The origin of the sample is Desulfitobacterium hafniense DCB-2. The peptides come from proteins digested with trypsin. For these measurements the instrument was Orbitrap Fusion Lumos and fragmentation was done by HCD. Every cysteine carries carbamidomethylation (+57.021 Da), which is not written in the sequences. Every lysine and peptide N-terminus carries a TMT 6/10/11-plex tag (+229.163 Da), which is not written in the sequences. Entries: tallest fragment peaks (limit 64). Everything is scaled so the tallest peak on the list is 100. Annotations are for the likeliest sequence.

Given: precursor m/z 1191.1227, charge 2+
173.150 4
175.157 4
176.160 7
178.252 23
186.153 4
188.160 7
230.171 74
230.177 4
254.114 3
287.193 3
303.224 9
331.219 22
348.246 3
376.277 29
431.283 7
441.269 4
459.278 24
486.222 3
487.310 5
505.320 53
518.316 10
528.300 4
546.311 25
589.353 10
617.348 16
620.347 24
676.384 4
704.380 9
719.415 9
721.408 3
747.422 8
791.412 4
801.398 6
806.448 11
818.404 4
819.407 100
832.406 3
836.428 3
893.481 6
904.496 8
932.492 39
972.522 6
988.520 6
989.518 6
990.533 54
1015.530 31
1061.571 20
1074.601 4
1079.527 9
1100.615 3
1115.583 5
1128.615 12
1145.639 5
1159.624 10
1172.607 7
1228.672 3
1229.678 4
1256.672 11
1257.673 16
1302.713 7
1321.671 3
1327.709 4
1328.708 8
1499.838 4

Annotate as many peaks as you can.
y1 = 376.277, y2 = 505.320, y3 = 620.347, y4 = 719.415, y5 = 806.448, y6 = 893.481, y7 = 990.533, y8 = 1061.571, y10 = 1302.713, b1 = 331.219, b2 = 459.278, b3 = 546.311, b4 = 617.348, b5 = 704.380, b6 = 819.407, b7 = 932.492, b8 = 1079.527, y2-H2O = 487.310, y7-H2O = 972.522, y9-NH3 = 1172.607, b2-H2O = 441.269, b3-H2O = 528.300, b6-H2O = 801.398, b8-CH4SO = 1015.530, b9-CH4SO = 1128.615, b10-CH4SO = 1256.672, b11-CH4SO = 1327.709, a1 = 303.224, a2 = 431.283, a3 = 518.316, a4 = 589.353, a5 = 676.384, a6 = 791.412, a7 = 904.496, PSSVD internal = 486.222, intact tag = 230.171, b10-CH4SO isotope = 1257.673

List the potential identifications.
TQSASDLM[+15.9949]IQAPSSVDEK [99%]